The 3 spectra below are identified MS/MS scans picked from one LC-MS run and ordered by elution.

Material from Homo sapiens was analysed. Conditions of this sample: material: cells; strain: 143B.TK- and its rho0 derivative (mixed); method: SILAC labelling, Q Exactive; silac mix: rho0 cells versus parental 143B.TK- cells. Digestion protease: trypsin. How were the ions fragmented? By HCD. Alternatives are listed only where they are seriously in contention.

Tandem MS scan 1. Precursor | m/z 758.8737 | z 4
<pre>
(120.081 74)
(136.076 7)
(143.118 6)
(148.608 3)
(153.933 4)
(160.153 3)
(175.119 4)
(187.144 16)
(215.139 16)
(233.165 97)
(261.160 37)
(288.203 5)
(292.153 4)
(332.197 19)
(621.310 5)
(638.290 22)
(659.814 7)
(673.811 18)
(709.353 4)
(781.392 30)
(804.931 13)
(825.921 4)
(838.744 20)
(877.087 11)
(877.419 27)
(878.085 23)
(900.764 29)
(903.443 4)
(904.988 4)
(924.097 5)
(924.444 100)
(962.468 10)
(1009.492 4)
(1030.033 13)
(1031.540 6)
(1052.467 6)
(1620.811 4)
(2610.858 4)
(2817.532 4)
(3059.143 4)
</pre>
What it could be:
  FLAADGDPARPDGSWTFAQRPTEQELR isolated at M+1, 0.90
Share of listed intensity explained: 68%; From protein: Activator of basal transcription 1 (ABT1, Q9ULW3)
Identified fragments:
<pre>
(120.081 74) F immonium
(136.076 7) ?
(143.118 6) ?
(148.608 3) ?
(153.933 4) ?
(160.153 3) ?
(175.119 4) y1
(187.144 16) ?
(215.139 16) ?
(233.165 97) a2
(261.160 37) b2
(288.203 5) y2
(292.153 4) ?
(332.197 19) b3
(621.310 5) ?
(638.290 22) ?
(659.814 7) ?
(673.811 18) ?
(709.353 4) ?
(781.392 30) y20+++
(804.931 13) ?
(825.921 4) ?
(838.744 20) y22+++
(877.087 11) y23+++
(877.419 27) y23+++ M+1
(878.085 23) ?
(900.764 29) y24+++
(903.443 4) y15++
(904.988 4) ?
(924.097 5) ?
(924.444 100) y25+++
(962.468 10) ?
(1009.492 4) y17++
(1030.033 13) ?
(1031.540 6) ?
(1052.467 6) ?
(1620.811 4) ?
(2610.858 4) ?
(2817.532 4) ?
(3059.143 4) ?
</pre>

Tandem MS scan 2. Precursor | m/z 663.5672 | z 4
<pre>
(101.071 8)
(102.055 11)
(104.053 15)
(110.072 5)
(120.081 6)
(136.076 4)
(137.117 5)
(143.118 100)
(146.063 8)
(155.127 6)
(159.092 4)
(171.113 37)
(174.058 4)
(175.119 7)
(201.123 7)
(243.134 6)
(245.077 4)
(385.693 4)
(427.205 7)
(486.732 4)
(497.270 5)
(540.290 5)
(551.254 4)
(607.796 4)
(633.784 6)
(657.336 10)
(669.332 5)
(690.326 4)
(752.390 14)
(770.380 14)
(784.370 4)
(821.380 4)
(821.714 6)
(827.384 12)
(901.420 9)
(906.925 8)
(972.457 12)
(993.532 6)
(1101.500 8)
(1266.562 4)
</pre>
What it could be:
  AVEDINEHITDAQLEAMTELHDR isolated at M+1, 0.90
Share of listed intensity explained: 72%; From protein: STE20-like serine/threonine-protein kinase (SLK, Q9H2G2)
Identified fragments:
<pre>
(101.071 8) Q immonium
(102.055 11) E immonium
(104.053 15) M immonium
(110.072 5) H immonium
(120.081 6) ?
(136.076 4) ?
(137.117 5) ?
(143.118 100) a2
(146.063 8) ?
(155.127 6) ?
(159.092 4) ?
(171.113 37) b2
(174.058 4) ?
(175.119 7) y1
(201.123 7) ?
(243.134 6) internal LE
(245.077 4) internal ED
(385.693 4) y6++
(427.205 7) y3
(486.732 4) y8++
(497.270 5) ?
(540.290 5) y4
(551.254 4) y9++
(607.796 4) y10++
(633.784 6) ?
(657.336 10) ?
(669.332 5) y5
(690.326 4) ?
(752.390 14) ?
(770.380 14) y6
(784.370 4) y20+++
(821.380 4) ?
(821.714 6) ?
(827.384 12) y21+++
(901.420 9) y7
(906.925 8) ?
(972.457 12) y8
(993.532 6) ?
(1101.500 8) y9
(1266.562 4) ?
</pre>

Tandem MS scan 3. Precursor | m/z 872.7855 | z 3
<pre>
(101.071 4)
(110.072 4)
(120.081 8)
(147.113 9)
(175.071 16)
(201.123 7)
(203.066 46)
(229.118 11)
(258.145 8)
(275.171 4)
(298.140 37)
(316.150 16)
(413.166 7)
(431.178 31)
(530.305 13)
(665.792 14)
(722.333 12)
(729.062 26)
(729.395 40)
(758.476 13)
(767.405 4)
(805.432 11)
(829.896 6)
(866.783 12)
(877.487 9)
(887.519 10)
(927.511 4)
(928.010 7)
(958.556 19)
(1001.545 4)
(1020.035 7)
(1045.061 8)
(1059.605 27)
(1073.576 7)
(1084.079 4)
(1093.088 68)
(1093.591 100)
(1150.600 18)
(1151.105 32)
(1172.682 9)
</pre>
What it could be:
  DSLDPSFTHAMQLLTAEIEKIQK isolated at M+1, 0.90
Share of listed intensity explained: 83%; From protein: KH domain-containing, RNA-binding, signal transduction-associated protein 1 (KHDRBS1, Q07666)
Identified fragments:
<pre>
(101.071 4) Q immonium
(110.072 4) H immonium
(120.081 8) F immonium
(147.113 9) y1
(175.071 16) a2
(201.123 7) internal SL
(203.066 46) b2
(229.118 11) internal LD
(258.145 8) y2-NH3
(275.171 4) y2
(298.140 37) b3-H2O
(316.150 16) b3
(413.166 7) b4-H2O
(431.178 31) b4
(530.305 13) y9++
(665.792 14) b12++
(722.333 12) b13++
(729.062 26) ?
(729.395 40) ?
(758.476 13) y6
(767.405 4) y20+++
(805.432 11) ?
(829.896 6) ?
(866.783 12) precursor-NH3+++
(877.487 9) ?
(887.519 10) y7
(927.511 4) y16++
(928.010 7) y16++ M+1
(958.556 19) y8
(1001.545 4) ?
(1020.035 7) ?
(1045.061 8) ?
(1059.605 27) y9
(1073.576 7) ?
(1084.079 4) y19-H2O++
(1093.088 68) y19++
(1093.591 100) y19++ M+1
(1150.600 18) y20++
(1151.105 32) y20++ M+1
(1172.682 9) y10
</pre>